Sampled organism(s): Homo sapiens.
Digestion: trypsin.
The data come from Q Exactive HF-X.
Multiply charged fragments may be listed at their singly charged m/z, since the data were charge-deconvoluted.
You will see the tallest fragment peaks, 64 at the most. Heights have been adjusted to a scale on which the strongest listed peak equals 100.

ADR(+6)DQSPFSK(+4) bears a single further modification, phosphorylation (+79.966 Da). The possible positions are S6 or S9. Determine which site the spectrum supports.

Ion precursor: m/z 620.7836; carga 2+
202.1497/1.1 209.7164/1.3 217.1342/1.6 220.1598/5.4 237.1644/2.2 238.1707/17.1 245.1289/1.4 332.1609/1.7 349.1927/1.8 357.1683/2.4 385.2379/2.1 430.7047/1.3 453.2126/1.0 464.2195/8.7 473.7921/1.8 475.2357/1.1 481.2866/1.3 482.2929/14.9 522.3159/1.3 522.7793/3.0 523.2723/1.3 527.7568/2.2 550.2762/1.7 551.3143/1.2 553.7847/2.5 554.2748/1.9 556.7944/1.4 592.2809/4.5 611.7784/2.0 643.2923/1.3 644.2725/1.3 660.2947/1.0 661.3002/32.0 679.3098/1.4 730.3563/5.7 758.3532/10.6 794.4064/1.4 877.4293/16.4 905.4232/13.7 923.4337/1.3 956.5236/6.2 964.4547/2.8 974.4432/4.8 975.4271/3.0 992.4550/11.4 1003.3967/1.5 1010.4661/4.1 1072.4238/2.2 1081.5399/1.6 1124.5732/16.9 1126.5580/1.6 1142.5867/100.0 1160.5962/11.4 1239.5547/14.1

S6 carries the modification: ADR(+6)DQS(ph)PFSK(+4). Looking at y2 at 238.1707, y3 at 385.2379 and y4 at 482.2929, the match is with S6, not with S9.

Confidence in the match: confident, 99%
Annotation: y2 +SK(+4) at 238.1707, y3 +F at 385.2379, y4 +P at 482.2929, y8²⁺ at 527.7568, b3 +ADR(+6) at 349.1927, b4 +D at 464.2195, b5 +Q at 592.2809, b8 +S(ph)PF at 1003.3967, y2-H2O at 220.1598, y5-H3PO4 at 551.3143, y7-H3PO4 at 794.4064, y8-H3PO4 at 956.5236, b3-NH3 at 332.1609, b6-H3PO4 at 661.3002, b7-H3PO4 at 758.3532, b8-H3PO4 at 905.4232, b8-H3PO4²⁺ at 453.2126, b9-H3PO4 at 992.4550, b9-H2O at 1072.4238, prec-H2O²⁺ at 611.7784